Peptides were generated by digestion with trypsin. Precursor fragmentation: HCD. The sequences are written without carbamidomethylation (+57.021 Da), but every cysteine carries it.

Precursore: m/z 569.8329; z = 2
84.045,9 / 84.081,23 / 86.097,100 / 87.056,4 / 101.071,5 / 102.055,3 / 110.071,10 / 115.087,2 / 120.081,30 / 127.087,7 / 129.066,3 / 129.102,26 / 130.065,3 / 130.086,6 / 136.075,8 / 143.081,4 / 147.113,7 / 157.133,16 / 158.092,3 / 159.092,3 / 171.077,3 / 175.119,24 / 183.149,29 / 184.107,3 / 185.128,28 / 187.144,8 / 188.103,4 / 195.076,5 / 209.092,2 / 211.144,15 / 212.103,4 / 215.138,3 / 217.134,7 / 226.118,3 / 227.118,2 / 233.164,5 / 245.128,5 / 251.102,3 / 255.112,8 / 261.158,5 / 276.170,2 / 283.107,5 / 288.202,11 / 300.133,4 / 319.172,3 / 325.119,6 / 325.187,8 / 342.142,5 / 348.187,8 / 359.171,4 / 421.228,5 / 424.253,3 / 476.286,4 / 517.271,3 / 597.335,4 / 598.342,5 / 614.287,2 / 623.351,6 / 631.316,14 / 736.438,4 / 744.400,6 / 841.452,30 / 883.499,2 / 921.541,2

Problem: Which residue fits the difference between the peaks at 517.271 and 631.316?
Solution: Measured gap 114.045 versus residue mass 114.043: a match to asparagine (N).

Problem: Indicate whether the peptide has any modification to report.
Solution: No, none to report.

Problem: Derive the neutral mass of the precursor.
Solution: Mass (neutral) 1137.651 Da, computed as (m/z − 1.00728) × 2.

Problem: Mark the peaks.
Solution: 86.097 (L/I immonium); 841.452 (y7); 185.128 (b2); 175.119 (y1); 157.133 (a2); 631.316 (y5); 84.045 (Q-NH3 immonium); 325.187 (PIN internal); 744.400 (y6); 421.228 (y7++); 101.071 (Q immonium); 87.056 (N immonium); 158.092 (y1-NH3); 517.271 (y4); 424.253 (PINV internal); 614.287 (y5-NH3)

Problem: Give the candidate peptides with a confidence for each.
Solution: IAIPINVQDR
Confidence in the match: 99%
Alternative assignments: -

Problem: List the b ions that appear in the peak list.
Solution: b2.

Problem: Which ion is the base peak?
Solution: You are looking at L/I immonium at m/z 86.097, which corresponds to the immonium ion of leucine or isoleucine.

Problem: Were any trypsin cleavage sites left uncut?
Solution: Count: 0.

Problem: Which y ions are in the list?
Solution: y1, y4, y5, y6 and y7.